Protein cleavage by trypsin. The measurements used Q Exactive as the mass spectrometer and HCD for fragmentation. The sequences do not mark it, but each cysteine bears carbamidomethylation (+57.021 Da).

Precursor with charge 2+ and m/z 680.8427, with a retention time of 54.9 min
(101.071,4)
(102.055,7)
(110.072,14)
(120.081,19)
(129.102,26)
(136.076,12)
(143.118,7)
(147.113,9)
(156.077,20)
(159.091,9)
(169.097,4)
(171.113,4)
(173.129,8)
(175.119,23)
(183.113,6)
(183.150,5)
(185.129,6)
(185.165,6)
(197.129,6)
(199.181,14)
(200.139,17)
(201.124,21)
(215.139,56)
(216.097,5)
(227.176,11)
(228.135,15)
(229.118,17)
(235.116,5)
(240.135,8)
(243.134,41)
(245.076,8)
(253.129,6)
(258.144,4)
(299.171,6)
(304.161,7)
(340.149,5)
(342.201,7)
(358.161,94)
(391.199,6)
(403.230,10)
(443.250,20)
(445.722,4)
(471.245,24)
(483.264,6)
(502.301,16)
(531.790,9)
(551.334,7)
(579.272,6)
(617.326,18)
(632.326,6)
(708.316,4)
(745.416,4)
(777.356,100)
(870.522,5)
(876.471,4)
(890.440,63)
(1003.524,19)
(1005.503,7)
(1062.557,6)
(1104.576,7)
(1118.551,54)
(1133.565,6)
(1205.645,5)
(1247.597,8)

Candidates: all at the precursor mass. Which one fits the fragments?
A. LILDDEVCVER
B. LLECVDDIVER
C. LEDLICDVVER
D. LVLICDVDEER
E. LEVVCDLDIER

LEDLICDVVER, candidate C. Matched b and y ions: 5 for A, 5 for B, 14 for C, 3 for D and 6 for E.

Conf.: 0.99
Ions assigned:
| m/z | ion |
|---|---|
| 102.055 | immonium E |
| 175.119 | y1 |
| 199.181 | internal LI-28 |
| 201.124 | internal DL-28 |
| 215.139 | a2 |
| 227.176 | internal LI |
| 229.118 | internal DL |
| 243.134 | b2 |
| 245.076 | internal ED |
| 304.161 | y2 |
| 340.149 | b3-18 |
| 342.201 | internal DLI |
| 358.161 | b3 |
| 403.230 | y3 |
| 443.250 | a4 |
| 445.722 | y7^2 |
| 471.245 | b4 |
| 502.301 | y4 |
| 617.326 | y5 |
| 777.356 | y6 |
| 890.440 | y7 |
| 1003.524 | y8 |
| 1118.551 | y9 |
| 1247.597 | y10 |